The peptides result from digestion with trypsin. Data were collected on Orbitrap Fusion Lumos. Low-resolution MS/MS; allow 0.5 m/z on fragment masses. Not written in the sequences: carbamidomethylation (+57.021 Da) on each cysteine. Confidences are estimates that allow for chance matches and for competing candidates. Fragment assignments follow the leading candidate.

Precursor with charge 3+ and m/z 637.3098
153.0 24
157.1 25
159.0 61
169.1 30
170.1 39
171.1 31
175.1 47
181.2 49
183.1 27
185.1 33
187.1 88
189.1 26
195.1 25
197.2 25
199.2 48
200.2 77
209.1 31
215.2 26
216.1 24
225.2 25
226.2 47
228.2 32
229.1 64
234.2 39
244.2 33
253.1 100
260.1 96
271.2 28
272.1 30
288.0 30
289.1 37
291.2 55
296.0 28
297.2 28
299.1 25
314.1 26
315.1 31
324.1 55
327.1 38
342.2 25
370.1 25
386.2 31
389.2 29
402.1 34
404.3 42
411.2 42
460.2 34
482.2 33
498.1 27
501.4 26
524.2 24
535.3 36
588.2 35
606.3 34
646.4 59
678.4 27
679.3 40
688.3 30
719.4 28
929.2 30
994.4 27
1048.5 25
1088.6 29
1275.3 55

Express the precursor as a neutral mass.
From (m/z − 1.00728) × 3 we get 1908.908 Da.

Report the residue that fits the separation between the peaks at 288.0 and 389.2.
The gap equals 101.2 and corresponds to threonine (T), which has a residue mass of 101.0.

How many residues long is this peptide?
Number of residues: 17.

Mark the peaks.
234.2 y2+
291.2 y3+
404.3 y4+
535.3 y5+
606.3 y6+
719.4 y7+
994.4 y9+
498.1 y9++
288.0 b2+
389.2 b3+
195.1 b3++
688.3 b12++
260.1 a2+
159.0 Imm-W

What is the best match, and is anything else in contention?
TWTDKGVQCDLAMIGSK
Est. probability: 98%
Could also be: n/a

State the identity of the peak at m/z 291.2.
Assignment for m/z 291.2: y3+, i.e. the last 3 residues (GSK), charge 1+.

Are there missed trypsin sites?
Yes; the enzyme missed 1, after K5.

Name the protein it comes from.
ATP synthase gamma chain (atpG, P0ABA8), residues 105 to 121.

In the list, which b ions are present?
b2, b3 and b12.